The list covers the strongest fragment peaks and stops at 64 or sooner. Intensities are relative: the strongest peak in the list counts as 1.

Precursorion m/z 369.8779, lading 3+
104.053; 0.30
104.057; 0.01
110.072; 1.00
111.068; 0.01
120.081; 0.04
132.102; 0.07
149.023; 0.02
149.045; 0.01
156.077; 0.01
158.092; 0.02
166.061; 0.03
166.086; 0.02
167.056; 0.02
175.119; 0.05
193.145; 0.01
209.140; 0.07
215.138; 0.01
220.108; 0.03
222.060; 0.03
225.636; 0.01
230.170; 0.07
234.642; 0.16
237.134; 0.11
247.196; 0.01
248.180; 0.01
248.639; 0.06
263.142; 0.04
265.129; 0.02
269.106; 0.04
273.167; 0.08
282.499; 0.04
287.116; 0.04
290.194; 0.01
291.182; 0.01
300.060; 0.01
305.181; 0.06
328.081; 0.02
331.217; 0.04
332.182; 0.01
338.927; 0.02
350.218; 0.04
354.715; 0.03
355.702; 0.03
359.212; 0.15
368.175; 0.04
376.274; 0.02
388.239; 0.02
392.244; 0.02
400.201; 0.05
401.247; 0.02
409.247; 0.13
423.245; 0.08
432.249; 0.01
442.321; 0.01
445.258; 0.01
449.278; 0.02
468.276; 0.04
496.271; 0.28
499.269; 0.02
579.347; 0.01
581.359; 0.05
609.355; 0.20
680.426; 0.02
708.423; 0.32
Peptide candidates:
  [+229.1629]-EHIVHML	0.98
Modified residues: a TMT 6/10/11-plex tag on the N-terminus | Chemical formula: C47[13C]4H83N12[15N]O12S | Precursor error: +0.8 ppm | Matched intensity: 74% | Bond coverage: 6 of 6 | Measured neutral mass: 1106.612 Da | Specificity: one end was not made by the enzyme | Order not shown by the fragments: none
Peak labels:
y1 132.102
y2 263.142
y3 400.201
y4 499.269
b1 359.212
b2 496.271
b2(2+) 248.639
b3 609.355
b3(2+) 305.181
b4 708.423
b4(2+) 354.715
b5(2+) 423.245
a1 331.217
a2 468.276
a3 581.359
a4 680.426
int(VH-CO) 209.140
int(VH) 237.134
int(HM) 269.106
int(HIV) 350.218
int(VHM) 368.175
Imm-M 104.053
Imm-H 110.072
whole tag 230.170

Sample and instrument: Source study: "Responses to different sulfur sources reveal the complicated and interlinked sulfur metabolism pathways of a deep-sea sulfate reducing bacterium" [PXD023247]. The analysed material came from Oceanidesulfovibrio marinus. The sample: run type: fraction series; strain: CS1; material: cells. Enzyme: trypsin. Data were collected with HCD fragmentation on Q Exactive Plus.